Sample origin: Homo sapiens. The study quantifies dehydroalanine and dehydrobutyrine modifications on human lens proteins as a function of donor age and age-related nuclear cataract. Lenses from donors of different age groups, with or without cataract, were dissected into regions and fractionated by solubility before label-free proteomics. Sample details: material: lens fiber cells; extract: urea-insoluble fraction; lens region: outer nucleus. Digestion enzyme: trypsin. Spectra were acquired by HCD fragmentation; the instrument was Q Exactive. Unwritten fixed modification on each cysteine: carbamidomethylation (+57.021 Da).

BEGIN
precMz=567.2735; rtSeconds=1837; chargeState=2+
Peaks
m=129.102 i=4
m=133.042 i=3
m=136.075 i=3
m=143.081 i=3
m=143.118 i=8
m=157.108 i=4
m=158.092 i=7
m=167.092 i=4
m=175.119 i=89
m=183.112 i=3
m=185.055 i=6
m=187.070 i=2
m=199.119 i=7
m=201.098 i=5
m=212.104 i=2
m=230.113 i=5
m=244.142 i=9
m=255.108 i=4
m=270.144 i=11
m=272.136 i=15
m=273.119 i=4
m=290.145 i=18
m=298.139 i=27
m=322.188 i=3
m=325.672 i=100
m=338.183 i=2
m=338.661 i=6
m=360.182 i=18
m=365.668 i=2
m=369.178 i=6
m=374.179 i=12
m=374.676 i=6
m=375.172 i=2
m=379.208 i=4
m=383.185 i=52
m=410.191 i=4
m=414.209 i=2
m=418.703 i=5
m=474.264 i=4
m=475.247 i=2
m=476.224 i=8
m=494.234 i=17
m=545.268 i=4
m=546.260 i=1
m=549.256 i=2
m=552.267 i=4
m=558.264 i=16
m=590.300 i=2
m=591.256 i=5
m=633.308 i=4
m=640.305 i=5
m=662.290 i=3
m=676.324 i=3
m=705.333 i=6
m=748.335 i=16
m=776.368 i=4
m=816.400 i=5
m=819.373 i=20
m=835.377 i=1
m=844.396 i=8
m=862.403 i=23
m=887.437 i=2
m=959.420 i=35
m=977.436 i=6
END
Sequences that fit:
* RDSVEWEGR (prob. 0.90)
Mods: none; Theoretical neutral mass: 1132.5261 Da; Error: +5.6 ppm; Matched intensity: 33%; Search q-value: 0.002; Protein match: Elongator complex protein 5 (ELP5, Q8TE02); Residues: 15-23; Protein's organism: Homo sapiens; Cleavage: one end was not made by the enzyme
Ion assignments: 175.12 is y1, 338.66 is y5^2, 862.40 is y7, 977.44 is y8, 272.14 is b2, 959.42 is b8, 157.11 is y1-18, 158.09 is y1-17, 844.40 is y7-18, 255.11 is b2-17, 244.14 is a2, 558.26 is prec-18^2